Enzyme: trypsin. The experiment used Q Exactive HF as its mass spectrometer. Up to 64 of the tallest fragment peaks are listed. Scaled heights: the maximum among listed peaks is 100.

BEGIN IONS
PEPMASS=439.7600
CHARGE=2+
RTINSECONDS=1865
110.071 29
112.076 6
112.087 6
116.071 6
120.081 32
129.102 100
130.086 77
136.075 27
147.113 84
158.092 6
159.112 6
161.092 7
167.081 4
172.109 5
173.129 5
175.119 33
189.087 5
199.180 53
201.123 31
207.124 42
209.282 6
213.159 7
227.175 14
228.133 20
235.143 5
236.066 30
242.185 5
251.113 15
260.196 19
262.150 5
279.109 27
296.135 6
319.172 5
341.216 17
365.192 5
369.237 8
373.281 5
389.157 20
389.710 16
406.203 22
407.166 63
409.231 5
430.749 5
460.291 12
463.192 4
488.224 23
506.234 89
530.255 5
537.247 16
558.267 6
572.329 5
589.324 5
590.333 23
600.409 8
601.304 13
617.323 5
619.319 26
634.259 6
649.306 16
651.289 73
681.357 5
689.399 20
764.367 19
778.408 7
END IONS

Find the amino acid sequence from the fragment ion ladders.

For the precursor at m/z 439.7600 in charge state 2+, the neutral mass is 877.505 Da.

y-ion series, C-terminus onward, starting at 19.018 (water plus a proton):
y1 147.113: +128.095 = K
y2 260.196: +113.083 = L/I
y3 373.281: +113.085 = L/I
y5 600.409: +227.128 = a gap (could be A + R, or L/I + N, or Q + V, in either order)
End of the y ladder to MH+: 278.10 = a gap (could be D + Y, or F + M, in either order)

b series from the N-terminal end, starting value H+ (1.007):
b2 279.109: +278.102 = a gap (could be D + Y, or F + M, in either order)
b3 407.166: +128.057 = Q
b4 506.234: +99.068 = V
b5 619.319: +113.085 = L/I
From the last b ion to the whole peptide (MH+, less water): 241.18 = a gap (could be K + L/I, in either order)

These singly charged ions give only part of the sequence: [gap 278.102]QVLLK. I and L are not distinguished.

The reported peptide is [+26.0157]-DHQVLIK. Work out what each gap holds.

278.102 = [+26.0157]-DH (calculated 278.102)
Total: 877.502 Da calculated, 877.505 Da from the precursor.

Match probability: 85%
What each peak is: 147.11 is y1+, 260.20 is y2+, 373.28 is y3+, 600.41 is y5+, 369.24 is y6++, 279.11 is b2+, 407.17 is b3+, 506.23 is b4+, 619.32 is b5+, 129.10 is y1-H2O+, 130.09 is y1-NH3+, 242.19 is y2-H2O+, 389.16 is b3-H2O+, 488.22 is b4-H2O+, 601.30 is b5-H2O+, 251.11 is a2+, 430.75 is precursor-H2O++, 341.22 is internal QVL, 365.19 is internal HQV, 110.07 is Imm-H